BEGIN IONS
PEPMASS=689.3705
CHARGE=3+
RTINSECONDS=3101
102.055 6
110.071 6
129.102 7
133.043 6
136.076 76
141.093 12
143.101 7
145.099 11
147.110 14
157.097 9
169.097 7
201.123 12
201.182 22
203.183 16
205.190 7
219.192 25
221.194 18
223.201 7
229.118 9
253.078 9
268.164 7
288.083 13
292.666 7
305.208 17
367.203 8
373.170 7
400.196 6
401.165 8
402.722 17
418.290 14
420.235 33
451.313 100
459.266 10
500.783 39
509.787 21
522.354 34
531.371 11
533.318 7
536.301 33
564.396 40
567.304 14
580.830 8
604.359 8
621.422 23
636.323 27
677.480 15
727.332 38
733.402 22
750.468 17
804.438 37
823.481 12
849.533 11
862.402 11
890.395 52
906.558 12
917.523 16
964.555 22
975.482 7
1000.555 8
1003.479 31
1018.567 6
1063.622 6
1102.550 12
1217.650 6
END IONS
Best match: (itraq8)-DFC(cam)YLVN(deam)GN(deam)LLK(itraq8), firm
Chemical formula: C80[13C]14H148N20[15N]2O27S; Monoisotopic mass: 2065.1015 Da; Precursor mass error: -5.7 ppm; Matched intensity: 45%; Backbone bonds with an ion: 10 of 11; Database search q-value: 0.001; Precursor neutral mass: 2065.090 Da; Order not fixed by the main ion series: G8-N9
Peak assignments:
133.04	C(cam) immonium
136.08	Y immonium
288.08	int N(deam)GN(deam)
305.21	tag ion
401.17	int N(deam)GN(deam)L
420.24	b1
451.31	y1
564.40	y2
567.30	b2
677.48	y3
727.33	b3
849.53	y5
862.40	a4
890.40	b4
964.56	y6
975.48	a5
1003.48	b5
1063.62	y7
1102.55	b6

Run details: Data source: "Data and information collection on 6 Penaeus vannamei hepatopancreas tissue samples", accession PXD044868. Organism(s): Penaeus vannamei. Conditions of this sample: material: hepatopancreas; treatment: white spot syndrome virus infection; time: 12 h post infection. The sample was digested using trypsin. Tandem mass spectra were obtained on Q Exactive HF.